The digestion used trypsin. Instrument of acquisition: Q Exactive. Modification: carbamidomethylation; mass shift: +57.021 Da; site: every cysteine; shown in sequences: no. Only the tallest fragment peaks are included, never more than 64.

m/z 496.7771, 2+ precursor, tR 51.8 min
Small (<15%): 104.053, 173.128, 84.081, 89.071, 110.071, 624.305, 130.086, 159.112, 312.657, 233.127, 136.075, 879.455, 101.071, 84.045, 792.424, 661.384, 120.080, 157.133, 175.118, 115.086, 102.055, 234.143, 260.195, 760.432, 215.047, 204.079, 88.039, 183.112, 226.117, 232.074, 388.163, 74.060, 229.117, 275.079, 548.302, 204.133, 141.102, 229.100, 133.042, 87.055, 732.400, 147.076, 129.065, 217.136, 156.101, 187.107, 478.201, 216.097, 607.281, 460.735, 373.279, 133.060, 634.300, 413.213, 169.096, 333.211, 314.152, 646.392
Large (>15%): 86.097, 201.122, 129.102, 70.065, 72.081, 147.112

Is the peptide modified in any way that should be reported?
No, none to report.

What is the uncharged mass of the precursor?
The m/z less the proton mass (1.00728), all multiplied by 2, is 991.540 Da.

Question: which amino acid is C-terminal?
Lysine (K)

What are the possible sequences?
LSMLNTVSK
How sure: 99%
Other candidates: none found

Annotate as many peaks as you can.
72.081 immonium V, 74.060 immonium T, 84.081 immonium K-NH3, 86.097 immonium L/I, 87.055 immonium N, 104.053 immonium M, 129.102 y1-H2O+, 130.086 y1-NH3+, 147.112 y1+, 159.112 internal VS-CO, 169.096 internal VS-H2O, 173.128 a2+, 183.112 b2-H2O+, 187.107 internal VS, 201.122 b2+, 216.097 internal NT, 234.143 y2+, 314.152 b3-H2O+, 333.211 y3+, 548.302 y5+, 661.384 y6+, 792.424 y7+, 879.455 y8+